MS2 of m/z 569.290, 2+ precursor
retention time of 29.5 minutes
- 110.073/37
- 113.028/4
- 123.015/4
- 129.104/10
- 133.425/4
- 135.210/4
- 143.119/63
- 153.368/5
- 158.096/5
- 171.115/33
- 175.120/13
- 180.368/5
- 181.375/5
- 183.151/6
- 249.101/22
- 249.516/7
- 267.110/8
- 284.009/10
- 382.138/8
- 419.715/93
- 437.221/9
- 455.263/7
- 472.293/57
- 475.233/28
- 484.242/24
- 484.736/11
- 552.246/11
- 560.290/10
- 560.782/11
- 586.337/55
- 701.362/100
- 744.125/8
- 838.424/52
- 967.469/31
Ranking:
1) GIEHDNPISR (near certain)
PTMs: none
Calculated mass: 1136.5574 Da
Matched intensity: 89%
Cleavages seen: 6 of 9
Observed mass: 1136.565 Da
Order taken from the database: G1-I2, P7-S9
Peak annotations:
- 110.073/37 <Imm-H>
- 113.028/4 <none>
- 123.015/4 <none>
- 129.104/10 <none>
- 133.425/4 <none>
- 135.210/4 <none>
- 143.119/63 <a_2>
- 153.368/5 <none>
- 158.096/5 <y_1-NH3>
- 171.115/33 <b_2>
- 175.120/13 <y_1>
- 180.368/5 <none>
- 181.375/5 <none>
- 183.151/6 <none>
- 249.101/22 <internal-EH-H2O>
- 249.516/7 <none>
- 267.110/8 <internal-EH>
- 284.009/10 <none>
- 382.138/8 <internal-EHD>
- 419.715/93 <y_7²⁺>
- 437.221/9 <b_4>
- 455.263/7 <y_4-NH3>
- 472.293/57 <y_4>
- 475.233/28 <y_8-H2O²⁺>
- 484.242/24 <y_8²⁺>
- 484.736/11 <none>
- 552.246/11 <b_5>
- 560.290/10 <parent-H2O²⁺>
- 560.782/11 <parent-NH3²⁺>
- 586.337/55 <y_5>
- 701.362/100 <y_6>
- 744.125/8 <none>
- 838.424/52 <y_7>
- 967.469/31 <y_8>

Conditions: The material is from Homo sapiens. Proteolysis was carried out with trypsin. Precursor fragmentation: HCD.